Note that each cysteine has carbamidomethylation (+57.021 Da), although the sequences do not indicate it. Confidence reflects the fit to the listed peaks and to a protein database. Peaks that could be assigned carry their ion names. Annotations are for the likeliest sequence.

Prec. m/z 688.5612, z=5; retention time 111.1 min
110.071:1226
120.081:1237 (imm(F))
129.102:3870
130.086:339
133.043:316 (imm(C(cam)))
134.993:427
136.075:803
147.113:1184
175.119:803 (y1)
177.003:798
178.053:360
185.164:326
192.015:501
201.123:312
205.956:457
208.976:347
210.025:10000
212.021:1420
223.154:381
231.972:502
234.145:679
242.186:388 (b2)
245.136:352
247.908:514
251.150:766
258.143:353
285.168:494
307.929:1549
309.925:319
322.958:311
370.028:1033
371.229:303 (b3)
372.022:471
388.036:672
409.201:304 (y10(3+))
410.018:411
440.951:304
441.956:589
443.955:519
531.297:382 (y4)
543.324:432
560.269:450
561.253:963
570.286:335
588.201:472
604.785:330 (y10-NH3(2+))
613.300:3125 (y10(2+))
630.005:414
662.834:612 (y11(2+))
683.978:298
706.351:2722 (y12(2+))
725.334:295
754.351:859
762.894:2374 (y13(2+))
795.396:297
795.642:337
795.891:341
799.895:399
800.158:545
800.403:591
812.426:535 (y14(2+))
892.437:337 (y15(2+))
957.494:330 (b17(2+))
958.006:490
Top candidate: LKETAENSLKKPVTDCVISVPSFFTDAERR with an M+1 precursor
Reliability: fairly confident
Source protein: Heat shock protein 105 kDa (HSPH1, Q92598)
Location: 125-154
Neutral mass: 3437.770 Da (M+1 peak)
Order not shown by the fragments: L1-K2, T4-D15, P21-D26, A27-R29

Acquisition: Sample source (organism): Homo sapiens. Conditions of this sample: strain: primary erythroid progenitor (CFU-E) cells; material: whole cell lysate; clinical group: healthy donor; treatment: unstimulated, growth factor deprived; method: label-free LC-MS/MS, Q Exactive. The digest was prepared with trypsin. Frag. method: HCD.